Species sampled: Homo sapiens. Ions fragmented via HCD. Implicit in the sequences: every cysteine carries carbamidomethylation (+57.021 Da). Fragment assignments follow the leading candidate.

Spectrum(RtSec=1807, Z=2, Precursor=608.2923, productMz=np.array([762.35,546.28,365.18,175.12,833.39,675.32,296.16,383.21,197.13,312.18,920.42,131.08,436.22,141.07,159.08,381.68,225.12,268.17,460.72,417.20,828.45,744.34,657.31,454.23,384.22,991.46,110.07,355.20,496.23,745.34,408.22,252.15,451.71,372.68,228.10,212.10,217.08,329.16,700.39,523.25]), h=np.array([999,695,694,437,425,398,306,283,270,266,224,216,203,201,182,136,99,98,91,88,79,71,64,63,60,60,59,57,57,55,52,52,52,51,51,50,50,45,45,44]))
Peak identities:
110.07 → Imm-H
131.08 → int AS-CO
141.07 → int AS-H2O
159.08 → int AS
175.12 → y_1
197.13 → a_2
217.08 → int SE
225.12 → b_2
268.17 → a_3
296.16 → b_3
312.18 → y_2
329.16 → y_5-H2O²⁺
365.18 → b_4-H2O
372.68 → y_6-H2O²⁺
381.68 → y_6²⁺
383.21 → y_3
417.20 → y_7²⁺
436.22 → b_5-H2O
451.71 → y_8-H2O²⁺
454.23 → b_5
460.72 → y_8²⁺
496.23 → y_9²⁺
523.25 → b_6-H2O
546.28 → y_4
657.31 → y_5-H2O
675.32 → y_5
744.34 → y_6-H2O
762.35 → y_6
833.39 → y_7
920.42 → y_8
991.46 → y_9
Leading candidate: (pyro)-QIASASEYAHR, confident
Modifications: cyclisation to pyroglutamate on the N-terminus
Elemental formula: C52H78N16O18
Theoretical neutral mass: 1214.5680 Da
Protein: Perilipin-3 (PLIN3, O60664)
Species: Homo sapiens
Observed mass: 1214.570 Da
Order not fixed by the main ion series: Q1-I2